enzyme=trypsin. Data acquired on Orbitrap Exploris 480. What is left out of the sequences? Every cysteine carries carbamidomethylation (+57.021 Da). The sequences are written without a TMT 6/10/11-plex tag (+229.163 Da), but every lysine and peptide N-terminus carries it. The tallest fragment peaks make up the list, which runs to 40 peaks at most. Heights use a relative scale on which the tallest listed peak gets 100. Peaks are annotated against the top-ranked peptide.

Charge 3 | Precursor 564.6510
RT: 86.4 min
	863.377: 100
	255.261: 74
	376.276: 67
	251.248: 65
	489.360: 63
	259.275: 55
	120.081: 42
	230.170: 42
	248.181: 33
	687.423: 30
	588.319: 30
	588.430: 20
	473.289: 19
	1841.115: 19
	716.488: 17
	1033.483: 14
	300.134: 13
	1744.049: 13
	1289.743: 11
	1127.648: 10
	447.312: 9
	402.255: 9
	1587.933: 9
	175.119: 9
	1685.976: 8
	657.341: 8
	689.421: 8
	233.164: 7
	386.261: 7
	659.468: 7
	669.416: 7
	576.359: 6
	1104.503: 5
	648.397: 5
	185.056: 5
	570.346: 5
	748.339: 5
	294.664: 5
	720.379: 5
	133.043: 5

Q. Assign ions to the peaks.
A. 863.38 (b6), 376.28 (y1), 489.36 (y2), 230.17 (intact tag), 588.32 (b4), 588.43 (y3), 473.29 (b3), 716.49 (y5), 1033.48 (b8), 402.26 (b2), 659.47 (y4), 133.04 (imm(C(cam)))

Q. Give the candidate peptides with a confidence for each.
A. ATADCDLGAVLK [very strong, 99%]

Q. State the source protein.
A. Pyruvate dehydrogenase protein X component, mitochondrial (Pdhx, Q8BKZ9), residues 303 to 314.